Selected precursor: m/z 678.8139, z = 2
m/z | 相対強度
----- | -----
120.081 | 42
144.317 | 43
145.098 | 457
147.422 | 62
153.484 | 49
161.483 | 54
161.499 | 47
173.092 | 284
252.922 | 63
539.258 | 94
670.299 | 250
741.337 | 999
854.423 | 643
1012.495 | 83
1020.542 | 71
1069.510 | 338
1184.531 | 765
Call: TADGGTIAMSNYR (99%)
Chemical formula: C55H89N17O21S | Precursor error: -0.5 ppm | Backbone bonds with an ion: 7 of 12 | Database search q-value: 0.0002 | Taxon: Trichoplusia ni | Order not shown by the fragments: T1-A2, G5-T6, S10-R13
What each peak is:
539.258: y4
670.299: y5
741.337: y6
854.423: y7
1012.495: y9
1069.510: y10
1184.531: y11
173.092: b2
145.098: a2

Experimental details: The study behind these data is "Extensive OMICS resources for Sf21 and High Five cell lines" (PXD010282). Organisms in this study: Spodoptera frugiperda and Trichoplusia ni. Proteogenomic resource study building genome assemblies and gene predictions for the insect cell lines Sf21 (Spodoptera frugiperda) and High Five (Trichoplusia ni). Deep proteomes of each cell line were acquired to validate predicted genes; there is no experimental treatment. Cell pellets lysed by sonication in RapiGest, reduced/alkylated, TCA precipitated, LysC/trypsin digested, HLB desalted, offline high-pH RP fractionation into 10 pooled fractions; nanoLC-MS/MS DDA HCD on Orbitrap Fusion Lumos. Recorded for this sample: strain: High Five; material: cells; extract: tryptic peptides, high pH reversed-phase prefractionated; method: MaxQuant Andromeda peak list, HCD FTMS. The digesting enzyme was trypsin. Note that fragments of known charge are reported as if singly charged.